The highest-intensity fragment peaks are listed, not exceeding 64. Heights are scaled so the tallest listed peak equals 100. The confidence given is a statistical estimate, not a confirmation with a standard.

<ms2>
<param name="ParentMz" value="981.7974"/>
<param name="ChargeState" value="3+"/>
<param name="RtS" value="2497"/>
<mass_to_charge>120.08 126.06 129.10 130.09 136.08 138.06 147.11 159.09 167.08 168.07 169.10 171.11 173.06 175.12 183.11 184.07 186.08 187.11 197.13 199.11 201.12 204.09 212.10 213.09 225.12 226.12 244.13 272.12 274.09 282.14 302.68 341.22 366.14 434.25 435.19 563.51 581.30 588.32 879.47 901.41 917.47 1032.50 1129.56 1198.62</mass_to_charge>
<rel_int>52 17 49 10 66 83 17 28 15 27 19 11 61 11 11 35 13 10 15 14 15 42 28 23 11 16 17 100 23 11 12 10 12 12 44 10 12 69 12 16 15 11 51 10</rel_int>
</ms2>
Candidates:
1. (carb)-EVYMPSSIFQDDFVIPDISEPGTWK - 40%
2. none of these - 60%
Ions assigned:
m/z 272.12: b2
m/z 588.32: y5
m/z 136.08: immonium Y
m/z 173.06: b1
m/z 120.08: immonium F
m/z 1129.56: y10
m/z 129.10: y1-H2O
m/z 435.19: b3
m/z 159.09: immonium W
m/z 213.09: int(PD)
m/z 147.11: y1
m/z 244.13: a2
m/z 201.12: int(SI)
m/z 917.47: y8
m/z 1032.50: y9
m/z 183.11: int(SI-H2O)
m/z 130.09: y1-NH3

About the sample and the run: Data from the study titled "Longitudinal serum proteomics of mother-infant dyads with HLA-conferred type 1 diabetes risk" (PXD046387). The sample originates from Homo sapiens. enzyme=trypsin. Acquisition details: instrument Q Exactive HF, fragmentation HCD.